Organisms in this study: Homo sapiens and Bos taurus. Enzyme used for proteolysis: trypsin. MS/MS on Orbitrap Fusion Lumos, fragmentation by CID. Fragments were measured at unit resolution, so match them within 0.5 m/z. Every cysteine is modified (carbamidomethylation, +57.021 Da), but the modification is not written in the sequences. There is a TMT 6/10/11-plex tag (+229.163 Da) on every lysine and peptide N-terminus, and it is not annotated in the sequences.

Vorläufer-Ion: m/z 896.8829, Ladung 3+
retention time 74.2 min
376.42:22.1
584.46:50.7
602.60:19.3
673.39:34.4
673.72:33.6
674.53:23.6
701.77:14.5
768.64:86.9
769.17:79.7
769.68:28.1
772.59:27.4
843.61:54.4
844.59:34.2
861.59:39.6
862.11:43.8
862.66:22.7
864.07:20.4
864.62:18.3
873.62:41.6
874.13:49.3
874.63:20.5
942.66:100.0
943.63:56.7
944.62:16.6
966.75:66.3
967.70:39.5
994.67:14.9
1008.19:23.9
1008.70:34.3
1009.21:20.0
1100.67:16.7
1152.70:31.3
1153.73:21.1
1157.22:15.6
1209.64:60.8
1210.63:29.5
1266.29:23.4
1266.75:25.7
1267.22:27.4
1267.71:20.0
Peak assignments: 376.42 y1 +K; 602.60 y3 +LI; 701.77 y4 +V; 769.17 y9(2+); 874.13 y11(2+) +PI; 1008.70 y14(2+) +VAV; 673.39 b4; 772.59 b5 +V; 843.61 b6 +A; 942.66 b7 +V; 1152.70 b9 +PI; 861.59 b12(2+) +PKD; 994.67 b14(2+) +HQ(deam); 1157.22 b17(2+) +VLI; 584.46 y3-H2O; 1100.67 b16(2+) or y16-H2O(2+); 844.59 b6 isotope; 943.63 b7 isotope; 1153.73 b9 isotope
Assignment: LQSDVAVPIPKDHQ(deam)VLIK, 75%; LQSDVAVPIPKDHQVLIK as its M+1 isotope, 10%
Source protein: Zeta-crystallin (CRYZ, O97764)
Residues: 24-41
Organism: Bos taurus
Measured neutral mass: 2687.627 Da